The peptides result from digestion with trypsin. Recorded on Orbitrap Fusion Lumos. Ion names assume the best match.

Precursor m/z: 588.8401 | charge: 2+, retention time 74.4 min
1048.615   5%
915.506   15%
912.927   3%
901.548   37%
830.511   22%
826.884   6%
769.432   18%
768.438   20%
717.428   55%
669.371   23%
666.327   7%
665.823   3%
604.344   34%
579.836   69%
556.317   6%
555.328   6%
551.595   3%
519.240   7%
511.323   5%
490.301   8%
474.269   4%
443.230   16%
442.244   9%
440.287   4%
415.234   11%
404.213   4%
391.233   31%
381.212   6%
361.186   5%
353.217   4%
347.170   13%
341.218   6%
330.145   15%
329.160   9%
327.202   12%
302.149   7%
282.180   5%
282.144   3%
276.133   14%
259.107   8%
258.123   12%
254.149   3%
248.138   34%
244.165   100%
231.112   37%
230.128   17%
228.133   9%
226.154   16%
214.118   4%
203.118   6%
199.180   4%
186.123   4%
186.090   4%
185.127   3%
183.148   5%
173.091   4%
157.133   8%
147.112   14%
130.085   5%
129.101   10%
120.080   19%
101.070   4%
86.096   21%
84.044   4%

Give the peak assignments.
147.112 (y1+) | 244.165 (y2+) | 391.233 (y3+) | 490.301 (y4+) | 604.344 (y5+) | 717.428 (y6+) | 830.511 (y7+) | 901.548 (y8+) | 1048.615 (y9+) | 276.133 (b2+) | 347.170 (b3+) | 129.101 (y1-H2O+) | 130.085 (y1-NH3+) | 226.154 (y2-H2O+) | 258.123 (b2-H2O+) | 259.107 (b2-NH3+) | 329.160 (b3-H2O+) | 330.145 (b3-NH3+) | 442.244 (b4-H2O+) | 443.230 (b4-NH3+) | 555.328 (b5-H2O+) | 556.317 (b5-NH3+) | 669.371 (b6-H2O+) | 768.438 (b7-H2O+) | 915.506 (b8-H2O+) | 101.070 (a1+) | 248.138 (a2+) | 579.836 (precursor-H2O++) | 157.133 (int(AL-CO)) | 185.127 (int(AL)) | 186.123 (int(NV-CO)) | 214.118 (int(NV)) | 228.133 (int(LN)) | 327.202 (int(LNV)) | 341.218 (int(LLN)) | 361.186 (int(NVF)) | 440.287 (int(LLNV)) | 474.269 (int(LNVF)) | 84.044 (imm(Q-NH3)) | 86.096 (imm(L/I)) | 120.080 (imm(F))

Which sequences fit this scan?
QFALLNVFPK
Certainty: 0.99
Lower-ranked matches: nothing close

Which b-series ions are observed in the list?
b2 and b3.

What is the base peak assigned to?
Assignment for m/z 244.165: y2+, i.e. the last 2 residues (PK), charge 1+.

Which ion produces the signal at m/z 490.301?
Identity of m/z 490.301: y4+ - the last 4 residues (VFPK), charge 1+.